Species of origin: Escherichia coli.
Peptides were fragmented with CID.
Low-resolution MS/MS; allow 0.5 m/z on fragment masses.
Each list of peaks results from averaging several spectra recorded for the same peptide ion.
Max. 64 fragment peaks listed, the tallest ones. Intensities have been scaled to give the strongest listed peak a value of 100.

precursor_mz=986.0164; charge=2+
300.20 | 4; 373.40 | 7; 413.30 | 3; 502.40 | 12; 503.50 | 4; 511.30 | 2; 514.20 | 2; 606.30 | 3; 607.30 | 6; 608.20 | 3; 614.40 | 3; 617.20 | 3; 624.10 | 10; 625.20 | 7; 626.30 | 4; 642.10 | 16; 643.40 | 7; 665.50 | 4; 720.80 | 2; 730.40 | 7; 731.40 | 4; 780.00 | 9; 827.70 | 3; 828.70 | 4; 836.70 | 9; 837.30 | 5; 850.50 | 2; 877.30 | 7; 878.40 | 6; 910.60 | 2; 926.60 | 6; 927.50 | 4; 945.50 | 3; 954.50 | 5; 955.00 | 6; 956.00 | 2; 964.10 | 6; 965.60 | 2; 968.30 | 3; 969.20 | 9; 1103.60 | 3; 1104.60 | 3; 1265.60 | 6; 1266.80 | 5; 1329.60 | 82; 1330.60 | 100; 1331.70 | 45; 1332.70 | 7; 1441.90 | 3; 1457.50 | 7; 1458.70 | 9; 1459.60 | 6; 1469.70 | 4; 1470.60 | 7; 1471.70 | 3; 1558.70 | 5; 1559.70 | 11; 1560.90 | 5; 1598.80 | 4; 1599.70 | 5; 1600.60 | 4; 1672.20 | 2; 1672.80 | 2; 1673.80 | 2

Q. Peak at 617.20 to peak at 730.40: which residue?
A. The separation is 113.20, consistent with leucine or isoleucine (L/I) at residue mass 113.08.

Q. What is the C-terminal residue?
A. R, arginine.

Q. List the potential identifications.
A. WLLTQPEILM(ox)LDEPTR - confident

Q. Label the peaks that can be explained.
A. 300.20 (b2), 413.30 (b3), 502.40 (y4), 503.50 (y4 isotope), 514.20 (b4), 614.40 (a5), 617.20 (y5), 624.10 (b5-H2O), 642.10 (b5), 665.50 (y11 2+), 730.40 (y6), 731.40 (y6 isotope), 780.00 (y13 2+), 836.70 (y14 2+), 850.50 (b7-H2O), 877.30 (y7), 1103.60 (y9), 1329.60 (y11), 1469.70 (b12), 1558.70 (y13), 1598.80 (b13), 1599.70 (b13 isotope)

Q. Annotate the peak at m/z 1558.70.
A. m/z 1558.70: y13, the last 13 residues (TQPEILMLDEPTR), charge 1+.

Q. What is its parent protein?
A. Galactose/methyl galactoside import ATP-binding protein MglA (mglA, P0AAG8), residues 420 to 435.